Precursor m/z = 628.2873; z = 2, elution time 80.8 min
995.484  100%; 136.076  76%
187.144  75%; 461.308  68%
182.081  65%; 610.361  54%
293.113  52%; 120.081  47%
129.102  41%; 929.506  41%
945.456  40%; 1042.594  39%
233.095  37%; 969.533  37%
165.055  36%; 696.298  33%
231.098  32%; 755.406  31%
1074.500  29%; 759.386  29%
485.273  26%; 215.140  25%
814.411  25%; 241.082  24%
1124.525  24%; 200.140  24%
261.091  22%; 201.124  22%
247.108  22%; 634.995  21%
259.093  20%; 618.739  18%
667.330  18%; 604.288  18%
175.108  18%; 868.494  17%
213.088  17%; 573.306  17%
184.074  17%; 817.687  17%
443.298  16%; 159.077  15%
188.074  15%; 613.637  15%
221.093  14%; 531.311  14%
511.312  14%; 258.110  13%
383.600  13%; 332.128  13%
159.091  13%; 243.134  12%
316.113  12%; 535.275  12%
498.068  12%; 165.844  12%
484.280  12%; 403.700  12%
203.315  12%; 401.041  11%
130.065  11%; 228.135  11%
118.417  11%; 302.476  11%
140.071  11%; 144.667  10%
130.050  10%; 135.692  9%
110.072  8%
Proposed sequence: MEAKLWGEEY (99%)
Molecular formula: C57H82N12O18S
Monoisotopic mass: 1254.5591 Da
Error: +0.8 ppm
Bonds covered: 7 of 9
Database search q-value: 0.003
From protein: Eukaryotic elongation factor 2 kinase (EEF2K, O00418)
Location: 189-198
Species: Homo sapiens
Measured neutral mass: 1254.560 Da
Peak labels: 182.081 is y1, 995.484 is y8, 1124.525 is y9, 261.091 is b2, 332.128 is b3, 573.306 is b5, 759.386 is b6, 945.456 is b8, 1074.500 is b9, 293.113 is y2-H2O, 233.095 is a2, 316.113 is internal-GEE, 136.076 is Y immonium, 159.091 is W immonium

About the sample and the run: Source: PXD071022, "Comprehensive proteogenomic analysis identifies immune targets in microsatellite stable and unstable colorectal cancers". The biological material was derived from Homo sapiens. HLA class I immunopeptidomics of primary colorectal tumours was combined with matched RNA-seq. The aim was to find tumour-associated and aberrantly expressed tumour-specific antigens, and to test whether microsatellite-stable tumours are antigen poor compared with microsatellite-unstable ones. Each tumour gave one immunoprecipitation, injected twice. Sample details: material: primary tumor tissue (colon); clinical group: colorectal signet ring cell carcinoma; extract: HLA class I peptides (W6/32 immunoprecipitation). Keep in mind that nobody digested this sample with a protease before measuring it. The mass spectrometer used for acquisition was Orbitrap Ascend.